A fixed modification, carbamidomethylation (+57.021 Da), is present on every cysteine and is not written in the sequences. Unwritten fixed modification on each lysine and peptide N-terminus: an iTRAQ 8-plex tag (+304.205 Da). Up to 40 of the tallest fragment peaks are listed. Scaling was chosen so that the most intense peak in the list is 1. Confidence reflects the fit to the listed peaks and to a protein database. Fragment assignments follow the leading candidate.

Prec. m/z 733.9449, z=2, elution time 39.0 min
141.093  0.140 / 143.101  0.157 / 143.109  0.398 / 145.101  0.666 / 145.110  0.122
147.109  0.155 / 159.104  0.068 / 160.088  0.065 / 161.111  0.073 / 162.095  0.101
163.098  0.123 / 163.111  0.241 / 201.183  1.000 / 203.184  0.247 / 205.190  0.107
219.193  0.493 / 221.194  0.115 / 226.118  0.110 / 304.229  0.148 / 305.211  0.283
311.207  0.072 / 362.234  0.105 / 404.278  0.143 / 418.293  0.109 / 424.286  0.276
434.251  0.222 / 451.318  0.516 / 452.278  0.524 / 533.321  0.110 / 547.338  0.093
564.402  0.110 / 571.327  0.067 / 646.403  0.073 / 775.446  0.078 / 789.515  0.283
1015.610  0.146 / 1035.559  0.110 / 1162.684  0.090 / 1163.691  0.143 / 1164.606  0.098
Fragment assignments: 452.278 (b1); 451.318 (y1); 305.211 (cleaved tag); 789.515 (y5); 424.286 (a1); 1015.610 (y7); 564.402 (y2); 226.118 (PGA internal)
Peptide: FPEPGAIK
P(correct): 0.98
Elemental formula: C55[13C]14H111N15[15N]2O17; Calculated mass: 1465.8754 Da; Bond coverage: 4 of 7; Taxon: Homo sapiens; Neutral mass: 1465.875 Da

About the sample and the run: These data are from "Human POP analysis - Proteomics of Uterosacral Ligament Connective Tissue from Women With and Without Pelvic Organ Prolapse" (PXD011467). The sample was sourced from Homo sapiens. Sample conditions: material: uterosacral ligament connective tissue. The proteins underwent trypsin digestion. These spectra were measured on Q Exactive.